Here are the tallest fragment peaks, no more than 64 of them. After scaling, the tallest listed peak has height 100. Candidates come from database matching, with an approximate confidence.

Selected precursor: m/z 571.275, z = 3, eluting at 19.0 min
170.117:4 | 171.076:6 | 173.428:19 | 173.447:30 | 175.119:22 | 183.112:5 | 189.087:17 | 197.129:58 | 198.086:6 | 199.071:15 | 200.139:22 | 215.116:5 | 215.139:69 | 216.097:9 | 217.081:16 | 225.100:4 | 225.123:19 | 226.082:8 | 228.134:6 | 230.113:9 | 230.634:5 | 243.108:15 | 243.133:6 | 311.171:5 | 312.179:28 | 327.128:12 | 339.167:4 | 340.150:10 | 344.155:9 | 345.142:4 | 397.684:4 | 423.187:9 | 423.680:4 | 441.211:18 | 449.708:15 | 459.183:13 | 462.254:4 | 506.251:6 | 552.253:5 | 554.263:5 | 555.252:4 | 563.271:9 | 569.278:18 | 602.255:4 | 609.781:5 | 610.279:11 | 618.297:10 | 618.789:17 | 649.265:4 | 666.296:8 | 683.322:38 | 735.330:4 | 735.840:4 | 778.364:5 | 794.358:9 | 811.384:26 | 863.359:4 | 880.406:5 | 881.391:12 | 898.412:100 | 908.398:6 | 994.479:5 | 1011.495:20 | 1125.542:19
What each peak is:
y(1) +R 175.119
y(2) +H 312.179
y(4) +QE 569.278
y(5) +N 683.322
y(6) +Q 811.384
y(7) +S 898.412
y(7)²⁺ 449.708
y(8) +I 1011.495
y(8)²⁺ 506.251
y(9) +N 1125.542
y(9)²⁺ 563.271
y(12)²⁺ +DTQ 735.330
b(2) +EI 243.133
y(4)-NH3 552.253
y(5)-NH3 666.296
y(6)-NH3 794.358
y(6)-NH3²⁺ 397.684
y(7)-H2O 880.406
y(7)-NH3 881.391
y(8)-NH3 994.479
y(9)-H2O²⁺ 554.263
y(10)-H2O²⁺ 618.297
y(10)-NH3²⁺ 618.789
b(2)-H2O 225.123
b(3)-H2O 340.150
a(2) 215.139
DT-CO internal 189.087
SQ-H2O internal 198.086
DT-H2O internal 199.071
NI-CO internal 200.139
SQ internal 216.097
DT internal 217.081
NI internal 228.134
TQ internal 230.113
QN internal 243.108
DTQ-H2O internal 327.128
TQN internal 344.155
DTQ internal 345.142
DTQN internal 459.183
Proposed peptide: EIDTQNISQNQEHR
Conf.: high
Mods: none; Formula: C68H110N24O28; Intensity explained: 73%; Backbone bonds with an ion: 9 of 13; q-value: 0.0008; Precursor neutral mass: 1710.803 Da; Residues whose order the peaks leave open: E1-I2, D3-Q5, Q11-E12

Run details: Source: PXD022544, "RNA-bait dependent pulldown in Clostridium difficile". The sample derives from Clostridioides difficile 630. Protease: trypsin. Instrument = Orbitrap Fusion; fragmentation = HCD.